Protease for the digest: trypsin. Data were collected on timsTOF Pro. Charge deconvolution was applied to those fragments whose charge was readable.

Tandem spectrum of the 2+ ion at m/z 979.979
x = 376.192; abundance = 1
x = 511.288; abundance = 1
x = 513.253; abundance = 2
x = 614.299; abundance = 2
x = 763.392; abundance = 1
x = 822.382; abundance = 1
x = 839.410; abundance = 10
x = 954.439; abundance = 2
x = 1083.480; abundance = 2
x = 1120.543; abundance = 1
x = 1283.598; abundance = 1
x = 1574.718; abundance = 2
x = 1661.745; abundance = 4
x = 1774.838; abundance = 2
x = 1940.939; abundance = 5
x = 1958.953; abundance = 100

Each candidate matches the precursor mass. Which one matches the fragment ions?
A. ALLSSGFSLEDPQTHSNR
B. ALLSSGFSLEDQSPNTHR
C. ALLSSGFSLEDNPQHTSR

Candidate A, ALLSSGFSLEDPQTHSNR.

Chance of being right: 99%
Marked peaks:
1958.95  precursor
839.41  y7
1661.75  y15
1574.72  y14
1774.84  y16
1083.48  y9
954.44  y8
614.30  y5
513.25  y4
763.39  b8
1283.60  y11
1120.54  b11
511.29  b6-18
376.19  y3
822.38  y7-17